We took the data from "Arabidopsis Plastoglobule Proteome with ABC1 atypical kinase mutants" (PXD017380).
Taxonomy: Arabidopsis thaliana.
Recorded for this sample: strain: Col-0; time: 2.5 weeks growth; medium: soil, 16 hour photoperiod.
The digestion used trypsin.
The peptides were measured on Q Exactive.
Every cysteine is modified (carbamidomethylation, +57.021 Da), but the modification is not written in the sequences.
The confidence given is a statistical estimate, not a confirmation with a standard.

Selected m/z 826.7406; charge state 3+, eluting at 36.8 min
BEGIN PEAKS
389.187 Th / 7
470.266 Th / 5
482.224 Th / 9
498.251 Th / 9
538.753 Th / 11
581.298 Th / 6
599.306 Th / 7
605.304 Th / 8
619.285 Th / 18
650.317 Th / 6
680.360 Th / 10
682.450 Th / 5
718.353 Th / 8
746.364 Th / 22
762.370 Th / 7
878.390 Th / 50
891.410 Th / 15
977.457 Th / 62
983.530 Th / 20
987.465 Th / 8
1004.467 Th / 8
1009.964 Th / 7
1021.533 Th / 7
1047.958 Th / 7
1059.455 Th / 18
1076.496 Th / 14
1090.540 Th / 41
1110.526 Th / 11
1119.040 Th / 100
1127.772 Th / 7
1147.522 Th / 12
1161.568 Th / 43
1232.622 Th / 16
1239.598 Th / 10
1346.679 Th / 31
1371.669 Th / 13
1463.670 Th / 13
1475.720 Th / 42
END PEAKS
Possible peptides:
- QLPGLTETYENAALVCVHYDGK (99%)
Modified residues: only the fixed ones
Elemental formula: C109H168N28O36S
Calculated mass: 2477.1897 Da
Matched intensity: 69%
Bond coverage: 11 of 21
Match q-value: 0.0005
Neutral mass: 2477.200 Da
Peak labels: y_4 = 482.224 | y_5 = 619.285 | y_6 = 718.353 | y_7 = 878.390 | y_8 = 977.457 | y_9 = 1090.540 | y_10 = 1161.568 | y_10^2 = 581.298 | y_11 = 1232.622 | y_12 = 1346.679 | y_13 = 1475.720 | y_20^2 = 1119.040 | y_20^3 = 746.364 | y_20-NH3^2 = 1110.526 | b_13-NH3 = 1371.669 | int(PGLTET) = 599.306